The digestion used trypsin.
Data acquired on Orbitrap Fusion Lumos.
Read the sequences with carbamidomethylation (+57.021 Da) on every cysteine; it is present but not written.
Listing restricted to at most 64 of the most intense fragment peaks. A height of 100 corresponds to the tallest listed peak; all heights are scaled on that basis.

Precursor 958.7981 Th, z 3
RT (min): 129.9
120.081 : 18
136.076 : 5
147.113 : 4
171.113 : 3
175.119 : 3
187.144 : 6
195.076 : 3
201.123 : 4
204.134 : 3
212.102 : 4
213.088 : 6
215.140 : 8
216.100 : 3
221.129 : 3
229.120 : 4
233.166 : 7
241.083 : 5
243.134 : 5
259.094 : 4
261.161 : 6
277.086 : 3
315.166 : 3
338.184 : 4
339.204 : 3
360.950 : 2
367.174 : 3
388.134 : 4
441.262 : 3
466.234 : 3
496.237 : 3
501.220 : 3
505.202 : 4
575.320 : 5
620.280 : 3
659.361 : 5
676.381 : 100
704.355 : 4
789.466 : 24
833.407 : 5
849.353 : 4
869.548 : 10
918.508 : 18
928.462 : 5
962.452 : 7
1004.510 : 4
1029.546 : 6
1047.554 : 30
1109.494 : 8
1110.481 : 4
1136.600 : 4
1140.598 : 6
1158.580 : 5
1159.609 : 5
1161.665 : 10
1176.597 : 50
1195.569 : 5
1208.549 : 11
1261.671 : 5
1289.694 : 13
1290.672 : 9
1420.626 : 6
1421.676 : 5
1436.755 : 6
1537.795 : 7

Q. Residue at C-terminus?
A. Arginine, symbol R.

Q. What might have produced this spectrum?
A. LFSQVEEEM[Oxidation]VETFIEEEIPLQYR (99%)

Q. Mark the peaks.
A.
ion	m/z
immonium F	120.081
immonium Y	136.076
y_1	175.119
internal VE-CO	201.123
internal IE-CO	215.140
internal SQ	216.100
internal VE	229.120
a_2	233.166
internal EE-H2O	241.083
internal IE	243.134
internal EE	259.094
b_2	261.161
internal EM[Oxidation]	277.086
internal SQV	315.166
y_2	338.184
internal PLQ	339.204
internal EEE	388.134
internal IEEE	501.220
internal EEM[Oxidation]V	505.202
b_5	575.320
y_5-NH3	659.361
y_5	676.381
y_6	789.466
b_7	833.407
y_7	918.508
b_8	962.452
y_8-H2O	1029.546
y_8	1047.554
b_9	1109.494
y_9-H2O	1158.580
y_9	1176.597
b_10	1208.549
b_12-H2O	1420.626
y_11	1436.755
y_12	1537.795

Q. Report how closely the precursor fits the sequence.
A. Against the calculated m/z of 958.7966, the error is +1.5 ppm.